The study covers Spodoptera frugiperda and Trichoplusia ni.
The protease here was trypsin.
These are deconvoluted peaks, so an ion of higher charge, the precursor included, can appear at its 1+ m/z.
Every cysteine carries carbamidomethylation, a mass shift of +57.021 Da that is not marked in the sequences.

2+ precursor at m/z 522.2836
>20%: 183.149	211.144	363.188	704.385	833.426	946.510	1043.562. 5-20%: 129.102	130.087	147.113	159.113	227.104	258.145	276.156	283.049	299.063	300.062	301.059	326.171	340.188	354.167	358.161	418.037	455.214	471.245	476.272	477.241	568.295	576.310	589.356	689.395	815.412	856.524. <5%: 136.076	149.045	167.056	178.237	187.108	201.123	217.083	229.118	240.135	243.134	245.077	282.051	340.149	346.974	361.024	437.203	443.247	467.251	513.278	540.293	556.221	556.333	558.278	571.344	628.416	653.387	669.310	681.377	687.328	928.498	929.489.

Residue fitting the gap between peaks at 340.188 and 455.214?
The difference is 115.026, which corresponds to aspartate (D), residue mass 115.027.

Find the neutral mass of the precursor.
1042.553 Da, which is the difference m/z − 1.00728 multiplied by 2.

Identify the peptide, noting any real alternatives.
PLEDLLSEK 0.99

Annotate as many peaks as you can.
y1-H2O at 129.102 | y1-NH3 at 130.087 | y1 at 147.113 | a2 at 183.149 | int LS at 201.123 | b2 at 211.144 | int SE at 217.083 | int DL at 229.118 | int LE at 243.134 | int ED at 245.077 | y2-H2O at 258.145 | y2 at 276.156 | int LED-H2O at 340.149 | b3 at 340.188 | int LED at 358.161 | y3 at 363.188 | b4-H2O at 437.203 | b4 at 455.214 | int LEDL at 471.245 | y4 at 476.272 | p-H2O 2+ at 513.278 | b5 at 568.295 | y5-H2O at 571.344 | y5 at 589.356 | a6 at 653.387 | b6 at 681.377 | y6 at 704.385 | y7-H2O at 815.412 | y7 at 833.426 | y8-H2O at 928.498 | y8-NH3 at 929.489 | y8 at 946.510 | p at 1043.562

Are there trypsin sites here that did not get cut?
Count: 0.

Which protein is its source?
Ribonuclease H2 subunit B (LOC118262317, A0A9R0DUU5, Spodoptera frugiperda), residues 114 to 122; the same sequence is also encoded elsewhere (other genes: 1).